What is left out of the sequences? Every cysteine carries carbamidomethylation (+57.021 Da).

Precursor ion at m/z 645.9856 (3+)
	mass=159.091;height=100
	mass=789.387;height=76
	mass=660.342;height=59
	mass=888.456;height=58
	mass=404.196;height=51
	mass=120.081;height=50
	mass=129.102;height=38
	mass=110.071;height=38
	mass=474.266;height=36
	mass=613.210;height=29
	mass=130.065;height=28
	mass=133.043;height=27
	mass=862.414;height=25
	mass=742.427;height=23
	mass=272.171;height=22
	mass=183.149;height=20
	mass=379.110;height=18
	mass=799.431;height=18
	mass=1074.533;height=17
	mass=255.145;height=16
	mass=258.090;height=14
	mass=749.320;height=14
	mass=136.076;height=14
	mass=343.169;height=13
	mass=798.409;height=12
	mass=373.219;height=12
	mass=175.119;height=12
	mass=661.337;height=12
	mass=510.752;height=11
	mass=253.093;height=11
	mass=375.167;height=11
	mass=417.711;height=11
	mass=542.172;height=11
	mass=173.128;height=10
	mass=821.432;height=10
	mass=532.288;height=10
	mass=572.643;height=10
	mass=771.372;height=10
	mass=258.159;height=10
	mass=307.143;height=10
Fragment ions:
ion	m/z
immonium F	120.081
immonium W	159.091
y1	175.119
y2-NH3	255.145
y2	272.171
b3	373.219
b6++	375.167
y4	474.266
y5	660.342
b6	749.320
y6-H2O	771.372
y6	789.387
b7-CH4SO	798.409
b7	862.414
y7	888.456
y8	1074.533
Best hit: FPKDNM(+15.99)LWVEWTTPR
Probability: 99%
Formula: C90H130N22O24S
Monoisotopic mass: 1934.9349 Da
Mass error: +0.0 ppm
Intensity explained: 54%

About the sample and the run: Source species: Homo sapiens. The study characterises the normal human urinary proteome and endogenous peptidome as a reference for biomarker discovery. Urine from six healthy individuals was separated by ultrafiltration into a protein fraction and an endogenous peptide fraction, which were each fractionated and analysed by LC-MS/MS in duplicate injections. The sample: material: urine; clinical group: healthy; extract: protein fraction (ultrafiltration retentate, digested); fraction: fraction 7-9; method: LC-MS/MS, Q Exactive. Dissociation method: HCD.